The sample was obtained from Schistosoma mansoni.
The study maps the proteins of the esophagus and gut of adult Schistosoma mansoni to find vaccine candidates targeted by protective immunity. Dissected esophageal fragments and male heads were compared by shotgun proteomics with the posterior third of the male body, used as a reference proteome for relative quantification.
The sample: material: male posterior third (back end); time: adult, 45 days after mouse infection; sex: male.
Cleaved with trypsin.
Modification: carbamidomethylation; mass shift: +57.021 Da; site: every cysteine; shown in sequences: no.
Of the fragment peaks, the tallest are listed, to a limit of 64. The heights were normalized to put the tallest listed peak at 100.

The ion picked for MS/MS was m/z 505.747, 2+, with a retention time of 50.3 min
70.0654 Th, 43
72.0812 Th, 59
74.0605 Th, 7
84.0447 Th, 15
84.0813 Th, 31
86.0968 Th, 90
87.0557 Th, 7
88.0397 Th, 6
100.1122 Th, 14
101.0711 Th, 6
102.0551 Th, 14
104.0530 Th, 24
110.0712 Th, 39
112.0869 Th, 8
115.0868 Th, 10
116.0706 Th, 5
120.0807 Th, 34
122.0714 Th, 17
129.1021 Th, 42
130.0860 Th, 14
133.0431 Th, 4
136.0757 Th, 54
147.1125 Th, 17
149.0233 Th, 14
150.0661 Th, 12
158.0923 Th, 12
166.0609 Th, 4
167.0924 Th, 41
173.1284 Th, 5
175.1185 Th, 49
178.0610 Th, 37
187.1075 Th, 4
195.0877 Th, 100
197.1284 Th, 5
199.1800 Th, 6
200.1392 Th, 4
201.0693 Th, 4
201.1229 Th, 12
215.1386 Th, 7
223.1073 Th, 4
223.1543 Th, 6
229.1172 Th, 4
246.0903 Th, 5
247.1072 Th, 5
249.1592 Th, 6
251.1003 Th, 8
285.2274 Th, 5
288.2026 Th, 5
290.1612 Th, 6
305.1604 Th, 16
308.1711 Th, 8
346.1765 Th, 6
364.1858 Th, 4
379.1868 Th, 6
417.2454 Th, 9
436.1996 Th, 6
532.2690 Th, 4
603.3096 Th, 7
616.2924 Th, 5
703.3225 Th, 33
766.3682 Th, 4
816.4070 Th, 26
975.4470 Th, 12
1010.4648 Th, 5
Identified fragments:
ion	m/z
b2	195.0877
immonium L/I	86.0968
immonium Y	136.0757
y1	175.1185
a2	167.0924
immonium H	110.0712
immonium F	120.0807
y5	703.3225
y6	816.4070
immonium M	104.0530
y2-NH3	305.1604
internal-LS	201.1229
y1-NH3	158.0923
immonium R-NH3	112.0869
internal-SY	251.1003
b3	308.1711
internal-LSY-H2O	346.1765
y3-NH3	436.1996
b3-H2O	290.1612
internal-LS-CO	173.1284
y4	616.2924
internal-SY-CO	223.1073
internal-LSY	364.1858
Best hit: GHLSYMFR (confidence 99%)
Molecular formula: C46H67N13O11S | Theoretical neutral mass: 1009.4804 Da | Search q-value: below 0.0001 | Source protein: ANK_REP_REGION domain-containing protein (A0A3Q0KJ74) | Residues: 174-181 | Protein's organism: Schistosoma mansoni | Neutral mass: 1009.479 Da | Residues whose order the peaks leave open: G1-H2, Y5-F7